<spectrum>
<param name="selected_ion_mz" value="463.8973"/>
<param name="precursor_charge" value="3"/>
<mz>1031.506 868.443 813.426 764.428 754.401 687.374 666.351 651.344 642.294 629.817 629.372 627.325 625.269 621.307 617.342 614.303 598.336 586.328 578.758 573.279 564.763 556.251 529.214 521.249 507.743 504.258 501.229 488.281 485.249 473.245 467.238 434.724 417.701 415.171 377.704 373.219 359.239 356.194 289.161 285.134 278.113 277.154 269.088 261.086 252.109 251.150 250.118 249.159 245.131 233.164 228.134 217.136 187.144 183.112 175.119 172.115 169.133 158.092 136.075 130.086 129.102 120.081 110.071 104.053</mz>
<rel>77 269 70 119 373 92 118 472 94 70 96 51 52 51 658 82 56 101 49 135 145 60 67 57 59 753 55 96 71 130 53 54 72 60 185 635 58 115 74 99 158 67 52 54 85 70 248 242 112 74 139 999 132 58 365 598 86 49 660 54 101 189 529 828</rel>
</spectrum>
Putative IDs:
1. MLNYNHLMPTR (99%)
PTMs: none
Molecular formula: C60H96N18O16S2
Calculated monoisotopic mass: 1388.6693 Da
Error: +0.5 ppm
Matched intensity: 67%
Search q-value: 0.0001
Organism: Aedes aegypti
Residues the ladder does not order: P9-T10
Explained peaks:
104.053 imm. M
110.071 imm. H
136.075 imm. Y
158.092 y1-NH3
175.119 y1
217.136 a2
228.134 internal LN
245.131 b2
250.118 internal NY-CO
251.150 internal HL
252.109 internal NH
278.113 internal NY
356.194 y3-NH3
373.219 y3
377.704 y6++
415.171 internal YNH
434.724 y7++
504.258 y4
507.743 y8-NH3++
529.214 internal NYNH
564.763 y9-NH3++
573.279 y9++
617.342 y5
621.307 y10-NH3++
629.817 y10++
754.401 y6
868.443 y7
1031.506 y8

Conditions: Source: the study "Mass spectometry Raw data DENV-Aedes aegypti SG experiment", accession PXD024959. Species listed for the study: Aedes aegypti and Dengue virus. The enzyme used for digestion was trypsin.